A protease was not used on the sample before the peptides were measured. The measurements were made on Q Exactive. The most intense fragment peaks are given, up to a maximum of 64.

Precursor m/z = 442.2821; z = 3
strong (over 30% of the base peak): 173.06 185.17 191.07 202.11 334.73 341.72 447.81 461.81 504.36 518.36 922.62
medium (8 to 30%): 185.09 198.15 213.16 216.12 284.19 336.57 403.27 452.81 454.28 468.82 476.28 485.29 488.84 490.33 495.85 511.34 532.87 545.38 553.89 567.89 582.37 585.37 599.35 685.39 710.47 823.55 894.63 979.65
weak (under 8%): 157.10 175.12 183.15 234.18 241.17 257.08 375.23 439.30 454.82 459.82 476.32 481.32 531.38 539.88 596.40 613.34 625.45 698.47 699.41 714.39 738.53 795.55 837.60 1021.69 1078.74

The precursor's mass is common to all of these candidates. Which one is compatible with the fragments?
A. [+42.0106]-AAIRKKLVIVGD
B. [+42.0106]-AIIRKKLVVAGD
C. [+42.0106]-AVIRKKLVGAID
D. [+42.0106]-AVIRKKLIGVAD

Candidate A, [+42.0106]-AAIRKKLVIVGD.

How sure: high
Assignments: 157.10 -> a2, 173.06 -> y2-18, 185.09 -> b2, 191.07 -> y2, 403.27 -> b7-18^2+, 452.81 -> b8-18^2+, 454.28 -> b4, 461.81 -> b8^2+, 518.36 -> b9^2+, 567.89 -> b10^2+, 582.37 -> b5, 596.40 -> b11^2+, 710.47 -> b6, 795.55 -> a7, 823.55 -> b7, 894.63 -> a8, 922.62 -> b8